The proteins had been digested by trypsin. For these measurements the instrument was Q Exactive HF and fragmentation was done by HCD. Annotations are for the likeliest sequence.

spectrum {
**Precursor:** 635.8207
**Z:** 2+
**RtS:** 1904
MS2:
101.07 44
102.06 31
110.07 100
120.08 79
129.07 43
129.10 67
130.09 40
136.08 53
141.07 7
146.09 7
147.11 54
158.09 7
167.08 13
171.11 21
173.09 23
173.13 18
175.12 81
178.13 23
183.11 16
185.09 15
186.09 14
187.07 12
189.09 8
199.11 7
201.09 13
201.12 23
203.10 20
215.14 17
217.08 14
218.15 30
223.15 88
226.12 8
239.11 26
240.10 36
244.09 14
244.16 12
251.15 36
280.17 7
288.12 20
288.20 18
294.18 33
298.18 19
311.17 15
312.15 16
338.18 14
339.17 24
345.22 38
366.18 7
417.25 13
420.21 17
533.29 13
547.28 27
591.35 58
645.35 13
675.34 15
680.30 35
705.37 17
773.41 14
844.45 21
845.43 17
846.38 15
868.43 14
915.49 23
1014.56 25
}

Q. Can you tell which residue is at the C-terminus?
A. Lysine, symbol K.

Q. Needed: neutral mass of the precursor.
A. A neutral mass of 1269.627 Da follows from (m/z − 1.00728) × 2.

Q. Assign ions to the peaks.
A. y1 +K at 147.11, y2 +F at 294.18, y5 +PSL at 591.35, b2 +HI at 251.15, b3 +D at 366.18, b6 +QAD at 680.30, y1-H2O at 129.10, y1-NH3 at 130.09, b8-H2O at 846.38, a2 at 223.15, a3 at 338.18, int(PSL-H2O) at 280.17, int(PSL) at 298.18, Imm-Q at 101.07, Imm-H at 110.07, Imm-F at 120.08

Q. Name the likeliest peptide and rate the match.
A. HIDQADPSLFK, probability 90%

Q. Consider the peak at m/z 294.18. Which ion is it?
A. mz=294.18; ion=y2; description=the last 2 residues (FK), charge 1+

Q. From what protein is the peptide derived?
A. Uncharacterized protein (PTTT1_LOCUS46445, A0A8J9SDU9), residues 464 to 474.

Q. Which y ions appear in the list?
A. y1, y2 and y5.